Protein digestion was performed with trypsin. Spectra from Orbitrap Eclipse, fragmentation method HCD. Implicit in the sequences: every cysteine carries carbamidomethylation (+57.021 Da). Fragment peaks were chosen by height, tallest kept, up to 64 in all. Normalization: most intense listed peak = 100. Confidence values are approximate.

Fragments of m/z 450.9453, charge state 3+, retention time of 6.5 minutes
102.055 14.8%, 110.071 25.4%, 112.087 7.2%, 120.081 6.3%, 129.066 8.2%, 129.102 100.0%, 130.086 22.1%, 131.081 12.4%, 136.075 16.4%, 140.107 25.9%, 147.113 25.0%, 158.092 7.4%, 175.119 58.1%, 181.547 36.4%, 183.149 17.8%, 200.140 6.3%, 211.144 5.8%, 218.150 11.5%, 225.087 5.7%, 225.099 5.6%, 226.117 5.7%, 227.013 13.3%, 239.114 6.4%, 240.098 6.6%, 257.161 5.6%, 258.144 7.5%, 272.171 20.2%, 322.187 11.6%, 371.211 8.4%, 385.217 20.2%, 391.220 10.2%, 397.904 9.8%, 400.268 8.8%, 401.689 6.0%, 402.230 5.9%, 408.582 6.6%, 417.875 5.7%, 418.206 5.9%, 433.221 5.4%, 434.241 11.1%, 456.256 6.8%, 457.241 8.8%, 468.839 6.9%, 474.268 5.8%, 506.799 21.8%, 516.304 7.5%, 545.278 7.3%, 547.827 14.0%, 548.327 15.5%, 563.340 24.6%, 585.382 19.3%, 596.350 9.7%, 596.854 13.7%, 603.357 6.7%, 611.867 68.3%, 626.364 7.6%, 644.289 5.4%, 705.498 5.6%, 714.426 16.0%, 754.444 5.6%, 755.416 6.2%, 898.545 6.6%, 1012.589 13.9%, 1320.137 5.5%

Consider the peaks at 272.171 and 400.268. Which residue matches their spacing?
A gap of 128.097 fits lysine (K), residue mass 128.095.

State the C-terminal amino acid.
R (arginine).

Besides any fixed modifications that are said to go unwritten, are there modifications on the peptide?
Yes. Mods: propionylation on K5.

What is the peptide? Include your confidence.
KPLNK[Propionyl]EGKKPR (strong)

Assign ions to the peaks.
| m/z | ion |
|---|---|
| 102.055 | E immonium |
| 112.087 | R-NH3 immonium |
| 158.092 | y1-NH3 |
| 175.119 | y1 |
| 272.171 | y2 |
| 400.268 | y3 |
| 506.799 | y8++ |
| 563.340 | y9++ |
| 585.382 | y5 |
| 603.357 | y10-NH3++ |
| 611.867 | y10++ |
| 714.426 | y6 |
| 898.545 | y7 |
| 1012.589 | y8 |

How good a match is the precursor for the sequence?
The calculated m/z is 450.9454, so the error is -0.2 ppm.

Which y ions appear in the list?
y1, y2, y3, y5, y6, y7, y8, y9 and y10.

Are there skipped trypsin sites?
Yes, 1; the enzyme did not cut after K8.